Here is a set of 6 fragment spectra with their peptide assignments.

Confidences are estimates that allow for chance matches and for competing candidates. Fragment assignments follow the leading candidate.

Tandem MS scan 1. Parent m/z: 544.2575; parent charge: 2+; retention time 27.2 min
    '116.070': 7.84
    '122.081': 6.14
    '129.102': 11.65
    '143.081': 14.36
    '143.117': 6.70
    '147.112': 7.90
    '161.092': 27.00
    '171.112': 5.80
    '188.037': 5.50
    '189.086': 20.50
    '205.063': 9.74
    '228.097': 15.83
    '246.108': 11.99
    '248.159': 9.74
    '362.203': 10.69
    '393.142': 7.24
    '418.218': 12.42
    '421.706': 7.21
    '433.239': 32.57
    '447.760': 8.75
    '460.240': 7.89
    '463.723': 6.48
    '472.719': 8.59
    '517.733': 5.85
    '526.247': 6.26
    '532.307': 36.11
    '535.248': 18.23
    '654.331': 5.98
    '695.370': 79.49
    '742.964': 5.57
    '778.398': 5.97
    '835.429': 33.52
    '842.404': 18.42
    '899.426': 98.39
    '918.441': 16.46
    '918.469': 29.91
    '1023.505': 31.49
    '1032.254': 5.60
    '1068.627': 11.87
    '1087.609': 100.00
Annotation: y8 at 899.426, y6 at 695.370, y5 at 532.307, y8-CH4SO at 835.429, y4 at 433.239, a2 at 161.092, b2 at 189.086, y7 at 842.404, parent-H2O(2+) at 535.248, b3-H2O at 228.097, b3 at 246.108, y1-H2O at 129.102, y3 at 362.203, y2 at 248.159, internal-GM(ox) at 205.063, y1 at 147.112, b4 at 393.142, y7(2+) at 421.706, internal-VA-CO at 143.117, internal-VA at 171.112
Best hit: STGM(ox)YVANTK
Estimated confidence: 0.99
Could also be: nothing close
Theoretical neutral mass: 1086.5016 Da | Protein match: E3 ubiquitin-protein ligase UBR4 (UBR4, Q5T4S7) | Residues: 2323-2332 | Neutral mass: 1086.500 Da | Stretches of unproven order: S1-T2

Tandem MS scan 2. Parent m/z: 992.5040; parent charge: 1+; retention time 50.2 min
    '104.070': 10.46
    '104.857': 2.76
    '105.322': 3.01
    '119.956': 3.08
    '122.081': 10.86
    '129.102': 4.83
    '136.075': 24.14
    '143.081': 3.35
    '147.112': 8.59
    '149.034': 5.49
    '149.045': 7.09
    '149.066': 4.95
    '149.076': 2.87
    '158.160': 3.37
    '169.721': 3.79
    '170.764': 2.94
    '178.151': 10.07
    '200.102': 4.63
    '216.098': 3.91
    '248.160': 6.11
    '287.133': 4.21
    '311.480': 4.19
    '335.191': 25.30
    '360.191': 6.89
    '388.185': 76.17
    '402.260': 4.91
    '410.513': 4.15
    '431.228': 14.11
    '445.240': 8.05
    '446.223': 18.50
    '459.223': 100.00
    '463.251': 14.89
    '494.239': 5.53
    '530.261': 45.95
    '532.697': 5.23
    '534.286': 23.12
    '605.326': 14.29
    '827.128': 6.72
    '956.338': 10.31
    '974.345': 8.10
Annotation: b4 at 459.223, b3 at 388.185, b5 at 530.261, y3 at 335.191, Imm-Y at 136.075, y5 at 534.286, y4-NH3 at 446.223, y4 at 463.251, y6 at 605.326, a4 at 431.228, y1 at 147.112, y4-H2O at 445.240, a3 at 360.191, y2 at 248.160, y1-H2O at 129.102, internal-AQ at 200.102, internal-AQS at 287.133, internal-QS at 216.098, internal-AA at 143.081
Best hit: (pyro)-QLYAAQSTK
Estimated confidence: 0.99
Could also be: nothing close
Theoretical neutral mass: 991.4975 Da | Protein match: Putative lipid scramblase CLPTM1 (CLPTM1, O96005) | Residues: 316-324 | Neutral mass: 991.497 Da | Stretches of unproven order: Q1-Y3

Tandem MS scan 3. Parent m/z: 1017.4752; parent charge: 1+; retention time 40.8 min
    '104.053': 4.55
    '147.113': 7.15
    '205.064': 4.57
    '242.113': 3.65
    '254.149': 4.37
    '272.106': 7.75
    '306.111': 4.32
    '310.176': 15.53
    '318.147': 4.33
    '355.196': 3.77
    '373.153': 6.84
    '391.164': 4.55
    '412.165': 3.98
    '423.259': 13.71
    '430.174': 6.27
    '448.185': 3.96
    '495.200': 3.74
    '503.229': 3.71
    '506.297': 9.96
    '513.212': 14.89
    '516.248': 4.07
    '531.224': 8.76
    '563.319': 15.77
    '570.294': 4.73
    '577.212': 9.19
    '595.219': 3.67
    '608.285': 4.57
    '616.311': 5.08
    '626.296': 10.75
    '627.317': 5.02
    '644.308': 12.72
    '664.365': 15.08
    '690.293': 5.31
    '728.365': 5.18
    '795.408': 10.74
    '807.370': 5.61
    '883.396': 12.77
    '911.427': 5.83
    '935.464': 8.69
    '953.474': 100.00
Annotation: parent-CH4SO at 953.474, y5-CH4SO at 563.319, y2 at 310.176, y6-CH4SO at 664.365, y3 at 423.259, b7-CH4SO at 644.308, y7-CH4SO at 795.408, y4-CH4SO at 506.297, b6-H2O at 577.212, b6-CH4SO at 531.224, y1 at 147.113, b4-H2O at 373.153, b5-H2O at 430.174, b8-CH4SO at 807.370, b7-H2O at 690.293, y6 at 728.365, y5 at 627.317, y4 at 570.294, b4 at 391.164, Imm-M at 104.053, internal-GM(ox)L at 318.147, internal-TGM(ox) at 306.111, b5 at 448.185, b6 at 595.219
Best hit: GTMTGM(ox)LYK
Estimated confidence: 0.99
Could also be: nothing close
Theoretical neutral mass: 1016.4671 Da | Neutral mass: 1016.468 Da | Stretches of unproven order: G1-M3

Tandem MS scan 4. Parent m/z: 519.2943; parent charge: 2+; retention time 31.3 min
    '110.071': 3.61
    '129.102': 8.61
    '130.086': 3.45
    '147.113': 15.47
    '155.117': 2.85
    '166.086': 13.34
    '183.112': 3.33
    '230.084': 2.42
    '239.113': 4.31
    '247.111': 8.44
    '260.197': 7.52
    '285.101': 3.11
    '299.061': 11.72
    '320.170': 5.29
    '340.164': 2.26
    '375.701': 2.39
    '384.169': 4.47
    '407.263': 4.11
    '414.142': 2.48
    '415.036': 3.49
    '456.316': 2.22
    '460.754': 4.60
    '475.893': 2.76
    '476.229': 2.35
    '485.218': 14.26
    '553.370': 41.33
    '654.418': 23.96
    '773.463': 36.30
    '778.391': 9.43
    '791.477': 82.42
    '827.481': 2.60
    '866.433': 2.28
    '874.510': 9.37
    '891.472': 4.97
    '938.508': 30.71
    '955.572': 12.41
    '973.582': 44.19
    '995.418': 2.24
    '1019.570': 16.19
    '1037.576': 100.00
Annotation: parent at 1037.576, y7 at 791.477, y5 at 553.370, y7-H2O at 773.463, y8 at 938.508, y6 at 654.418, y1 at 147.113, b4 at 485.218, b7 at 778.391, y8-CH4SO at 874.510, y1-H2O at 129.102, b2 at 247.111, y2 at 260.197, b3-CH4SO at 320.170, b8 at 891.472, y8-H2O(2+) at 460.754, b3 at 384.169, internal-HT at 239.113, internal-PPVL at 407.263, Imm-H at 110.071, y1-NH3 at 130.086, b2-CH4SO at 183.112, internal-M(ox)H at 285.101, b8-CH4SO at 827.481, b6(2+) at 340.164, y4 at 456.316
Best hit: VM(ox)HTPPVLK
Estimated confidence: 0.99
Could also be: nothing close
Theoretical neutral mass: 1036.5739 Da | Protein match: Proliferation marker protein Ki-67 (MKI67, P46013) | Residues: 540-548 | Neutral mass: 1036.574 Da | Stretches of unproven order: none

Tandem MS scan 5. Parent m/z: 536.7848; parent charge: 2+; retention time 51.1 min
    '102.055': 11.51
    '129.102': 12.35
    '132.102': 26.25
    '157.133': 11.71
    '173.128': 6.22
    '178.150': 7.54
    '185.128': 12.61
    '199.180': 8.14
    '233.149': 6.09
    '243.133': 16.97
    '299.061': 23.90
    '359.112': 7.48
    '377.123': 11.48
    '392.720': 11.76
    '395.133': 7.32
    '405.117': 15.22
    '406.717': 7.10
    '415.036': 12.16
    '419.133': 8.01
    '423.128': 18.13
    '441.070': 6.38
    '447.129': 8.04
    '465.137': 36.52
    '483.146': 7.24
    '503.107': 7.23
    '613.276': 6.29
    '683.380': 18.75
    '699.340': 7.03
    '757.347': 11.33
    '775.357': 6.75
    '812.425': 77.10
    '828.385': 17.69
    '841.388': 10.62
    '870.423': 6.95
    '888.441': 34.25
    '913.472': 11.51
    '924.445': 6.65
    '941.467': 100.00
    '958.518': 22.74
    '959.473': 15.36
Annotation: b8 at 941.467, b7 at 812.425, y7 at 888.441, y1 at 132.102, b6 at 683.380, y2-H2O at 243.133, y8 at 959.473, b2 at 185.128, a2 at 157.133, Imm-E at 102.055, a8 at 913.472, y6-H2O at 757.347, b7(2+) at 406.717, y7-H2O at 870.423, y6 at 775.357, b8-NH3 at 924.445
Best hit: LAIRNDEEL
Estimated confidence: 0.99
Could also be: nothing close
Theoretical neutral mass: 1071.5560 Da | Neutral mass: 1071.555 Da | Stretches of unproven order: R4-D6

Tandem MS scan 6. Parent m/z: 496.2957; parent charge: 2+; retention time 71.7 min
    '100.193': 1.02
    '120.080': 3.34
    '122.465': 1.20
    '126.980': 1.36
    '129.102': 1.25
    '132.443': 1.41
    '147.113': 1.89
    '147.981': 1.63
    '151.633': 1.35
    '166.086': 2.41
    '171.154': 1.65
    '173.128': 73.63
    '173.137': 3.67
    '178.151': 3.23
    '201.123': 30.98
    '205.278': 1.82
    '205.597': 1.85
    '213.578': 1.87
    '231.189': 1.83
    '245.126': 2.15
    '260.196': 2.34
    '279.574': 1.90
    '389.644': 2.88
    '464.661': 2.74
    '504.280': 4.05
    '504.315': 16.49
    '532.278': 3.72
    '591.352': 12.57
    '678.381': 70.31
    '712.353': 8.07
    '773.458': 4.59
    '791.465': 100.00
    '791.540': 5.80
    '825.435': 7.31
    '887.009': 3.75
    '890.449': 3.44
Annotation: y7 at 791.465, a2 at 173.128, y6 at 678.381, b2 at 201.123, y4 at 504.315, y5 at 591.352, y7-H2O at 773.458, Imm-F at 120.080, y2 at 260.196, internal-PF at 245.126, y1 at 147.113, y1-H2O at 129.102
Best hit: SLLSSPFLK
Estimated confidence: 0.99
Could also be: nothing close
Theoretical neutral mass: 990.5750 Da | Protein match: SLC35A4 upstream open reading frame protein (SLC35A4, L0R6Q1) | Residues: 41-49 | Neutral mass: 990.577 Da | Stretches of unproven order: S1-L2, P6-F7

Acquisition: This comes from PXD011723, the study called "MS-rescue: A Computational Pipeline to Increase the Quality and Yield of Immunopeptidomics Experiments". The sample comes from Homo sapiens. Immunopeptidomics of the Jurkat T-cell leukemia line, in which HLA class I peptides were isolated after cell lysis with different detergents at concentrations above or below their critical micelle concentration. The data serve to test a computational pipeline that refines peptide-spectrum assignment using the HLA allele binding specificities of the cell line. Digestion: none; peptides measured without protease treatment. The peptides were measured on Orbitrap Fusion Lumos.